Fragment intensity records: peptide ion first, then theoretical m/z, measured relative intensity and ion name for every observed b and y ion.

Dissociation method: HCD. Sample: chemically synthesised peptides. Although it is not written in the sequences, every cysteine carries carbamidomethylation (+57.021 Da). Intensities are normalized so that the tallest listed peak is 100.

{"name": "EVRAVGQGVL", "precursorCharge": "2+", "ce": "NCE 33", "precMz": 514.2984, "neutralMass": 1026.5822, "peaks": [[132.102, 12, "y_1"], [229.118, 2, "b_2"], [231.170, 3, "y_2"], [370.706, 3, "b_7++"], [385.219, 5, "b_3"], [399.217, 9, "b_8++"], [456.257, 2, "b_4"], [555.325, 7, "b_5"], [612.346, 8, "b_6"], [740.405, 17, "b_7"], [797.426, 100, "b_8"], [799.478, 4, "y_8"], [896.495, 14, "b_9"]]}

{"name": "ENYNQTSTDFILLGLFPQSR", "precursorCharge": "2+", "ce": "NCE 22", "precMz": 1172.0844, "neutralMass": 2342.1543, "peaks": [[175.119, 3, "y_1"], [244.093, 2, "b_2"], [262.151, 4, "y_2"], [390.210, 1, "y_3"], [407.156, 2, "b_3"], [487.262, 100, "y_4"], [521.199, 3, "b_4"], [634.331, 61, "y_5"], [649.258, 9, "b_5"], [747.415, 9, "y_6"], [750.305, 8, "b_6"], [804.436, 95, "y_7"], [837.337, 2, "b_7"], [917.520, 33, "y_8"], [938.385, 2, "b_8"], [969.010, 2, "y_17++"], [1030.604, 46, "y_9"], [1050.542, 6, "y_18++"], [1053.412, 5, "b_9"], [1143.688, 12, "y_10"], [1200.480, 6, "b_10"], [1290.757, 9, "y_11"], [1313.564, 17, "b_11"], [1405.784, 9, "y_12"], [1426.649, 12, "b_12"], [1506.832, 8, "y_13"], [1539.733, 20, "b_13"], [1593.864, 13, "y_14"], [1596.754, 5, "b_14"], [1694.911, 12, "y_15"], [1709.838, 12, "b_15"], [1822.970, 3, "y_16"], [1856.906, 11, "b_16"]]}

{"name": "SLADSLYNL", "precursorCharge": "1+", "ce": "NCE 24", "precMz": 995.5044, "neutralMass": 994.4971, "peaks": [[387.187, 17, "b_4"], [474.219, 13, "b_5"], [587.304, 73, "b_6"], [609.324, 16, "y_5"], [724.351, 14, "y_6"], [750.367, 100, "b_7"], [795.388, 20, "y_7"], [864.410, 41, "b_8"]]}

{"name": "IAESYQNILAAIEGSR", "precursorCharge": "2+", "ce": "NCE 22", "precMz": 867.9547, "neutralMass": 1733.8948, "peaks": [[175.119, 5, "y_1"], [185.128, 17, "b_2"], [262.151, 4, "y_2"], [314.171, 18, "b_3"], [319.172, 30, "y_3"], [401.203, 12, "b_4"], [448.215, 63, "y_4"], [561.299, 45, "y_5"], [564.266, 15, "b_5"], [586.325, 3, "y_11++"], [632.336, 65, "y_6"], [667.857, 3, "y_12++"], [692.325, 18, "b_6"], [703.373, 76, "y_7"], [711.373, 6, "y_13++"], [775.894, 25, "y_14++"], [806.368, 15, "b_7"], [811.413, 10, "y_15++"], [816.457, 100, "y_8"], [919.452, 37, "b_8"], [929.541, 20, "y_9"], [1032.536, 17, "b_9"], [1043.584, 35, "y_10"], [1103.573, 15, "b_10"], [1171.643, 32, "y_11"], [1174.610, 13, "b_11"], [1287.694, 10, "b_12"], [1334.706, 11, "y_12"], [1416.737, 4, "b_13"], [1421.738, 13, "y_13"], [1550.781, 3, "y_14"]]}